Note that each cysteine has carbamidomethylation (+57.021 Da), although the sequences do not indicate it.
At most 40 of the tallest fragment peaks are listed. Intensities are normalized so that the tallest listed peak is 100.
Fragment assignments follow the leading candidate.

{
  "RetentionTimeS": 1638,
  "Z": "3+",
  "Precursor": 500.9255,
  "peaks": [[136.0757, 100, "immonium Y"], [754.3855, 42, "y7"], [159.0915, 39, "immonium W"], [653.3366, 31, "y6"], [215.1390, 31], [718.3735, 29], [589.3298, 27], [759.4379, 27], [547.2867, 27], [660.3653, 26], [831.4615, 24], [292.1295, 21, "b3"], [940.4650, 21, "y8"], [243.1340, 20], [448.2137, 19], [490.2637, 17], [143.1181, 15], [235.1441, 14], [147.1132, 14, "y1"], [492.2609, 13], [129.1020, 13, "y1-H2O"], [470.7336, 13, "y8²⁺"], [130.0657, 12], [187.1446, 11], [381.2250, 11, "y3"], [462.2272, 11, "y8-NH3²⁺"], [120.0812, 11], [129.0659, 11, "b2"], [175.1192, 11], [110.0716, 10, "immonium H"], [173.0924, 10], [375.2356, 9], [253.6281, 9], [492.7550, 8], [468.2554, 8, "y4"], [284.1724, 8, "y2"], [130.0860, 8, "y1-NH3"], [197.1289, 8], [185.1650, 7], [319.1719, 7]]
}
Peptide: AGYVGLWTGQSPHK
Reliability: near certain, 99%
Runners-up: none
Modified residues: none; Formula: C69H101N19O19; Calculated monoisotopic mass: 1499.7521 Da; Cleavages seen: 9 of 13; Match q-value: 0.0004; Peptide ends: one end was not made by the enzyme; Order taken from the database: A1-G2, V4-L6, G9-Q10

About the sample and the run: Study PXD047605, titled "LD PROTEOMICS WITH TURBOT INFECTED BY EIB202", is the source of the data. Source species: Scophthalmus maximus. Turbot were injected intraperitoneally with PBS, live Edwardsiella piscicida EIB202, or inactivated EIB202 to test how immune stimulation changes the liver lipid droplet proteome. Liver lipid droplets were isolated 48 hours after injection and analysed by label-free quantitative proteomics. Sample conditions: material: liver lipid droplets; time: 48 hours post-injection; treatment: PBS injection (control). Proteolytic enzyme: trypsin. Spectra from Q Exactive HF, fragmentation method HCD.